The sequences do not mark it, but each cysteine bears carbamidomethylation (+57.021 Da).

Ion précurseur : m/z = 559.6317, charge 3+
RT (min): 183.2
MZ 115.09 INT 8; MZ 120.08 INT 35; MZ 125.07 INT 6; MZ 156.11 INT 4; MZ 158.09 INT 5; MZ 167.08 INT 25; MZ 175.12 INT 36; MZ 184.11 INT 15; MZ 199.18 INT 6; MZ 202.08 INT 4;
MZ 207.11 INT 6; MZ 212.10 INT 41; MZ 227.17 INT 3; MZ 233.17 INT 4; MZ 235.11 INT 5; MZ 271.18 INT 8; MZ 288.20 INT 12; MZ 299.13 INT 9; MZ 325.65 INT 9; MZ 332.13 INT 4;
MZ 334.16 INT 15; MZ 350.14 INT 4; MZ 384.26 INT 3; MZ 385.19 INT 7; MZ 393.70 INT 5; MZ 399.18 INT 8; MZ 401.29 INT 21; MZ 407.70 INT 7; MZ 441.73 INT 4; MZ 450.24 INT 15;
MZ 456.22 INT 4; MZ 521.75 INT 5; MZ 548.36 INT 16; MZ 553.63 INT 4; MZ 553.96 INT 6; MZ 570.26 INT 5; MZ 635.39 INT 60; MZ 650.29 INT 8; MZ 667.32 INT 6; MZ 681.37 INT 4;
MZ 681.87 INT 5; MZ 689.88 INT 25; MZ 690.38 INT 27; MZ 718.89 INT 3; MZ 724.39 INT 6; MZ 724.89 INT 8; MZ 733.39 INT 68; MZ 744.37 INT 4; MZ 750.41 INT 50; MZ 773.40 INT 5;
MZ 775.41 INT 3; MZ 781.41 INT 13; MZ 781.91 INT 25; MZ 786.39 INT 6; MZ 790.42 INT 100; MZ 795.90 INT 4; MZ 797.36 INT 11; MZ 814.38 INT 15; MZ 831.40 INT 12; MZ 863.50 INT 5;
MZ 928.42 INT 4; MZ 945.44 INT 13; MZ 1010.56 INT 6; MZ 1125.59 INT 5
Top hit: PNSPRDFIDSFLIR, almost certain
Chemical formula: C76H117N21O22 | Theoretical neutral mass: 1675.8682 Da | Precursor error: +3.0 ppm | Share of listed intensity explained: 85% | Measured neutral mass: 1675.873 Da
Assignments:
175.12 → y1 +R
288.20 → y2 +I
401.29 → y3 +L
548.36 → y4 +F
635.39 → y5 +S
750.41 → y6 +D
863.50 → y7 +I
1010.56 → y8 +F
1125.59 → y9 +D
689.88 → y11^2 +PR
733.39 → y12^2 +S
790.42 → y13^2 +N
212.10 → b2 +PN
299.13 → b3 +S
667.32 → b6 +PRD
334.16 → b6^2
814.38 → b7 +F
407.70 → b7^2
521.75 → b9^2 +ID
158.09 → y1-NH3
271.18 → y2-NH3
384.26 → y3-NH3
681.37 → y11-NH3^2
724.39 → y12-H2O^2
781.41 → y13-H2O^2
781.91 → y13-NH3^2
650.29 → b6-NH3
325.65 → b6-NH3^2
797.36 → b7-NH3
399.18 → b7-NH3^2
184.11 → a2
786.39 → a7
553.63 → p-H2O^3
553.96 → p-NH3^3
199.18 → int LI-CO
202.08 → int NS
207.11 → int SF-CO
227.17 → int LI
235.11 → int SF
332.13 → int DSF-H2O
350.14 → int DSF
456.22 → int SPRD
120.08 → imm. F
681.87 → y11-NH3^2 M+1
690.38 → y11^2 M+1
724.89 → y12-H2O^2 M+1

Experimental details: The sample was prepared from Homo sapiens. Conditions of this sample: method: Q Exactive, LC-MS/MS. The peptide ions were fragmented by HCD.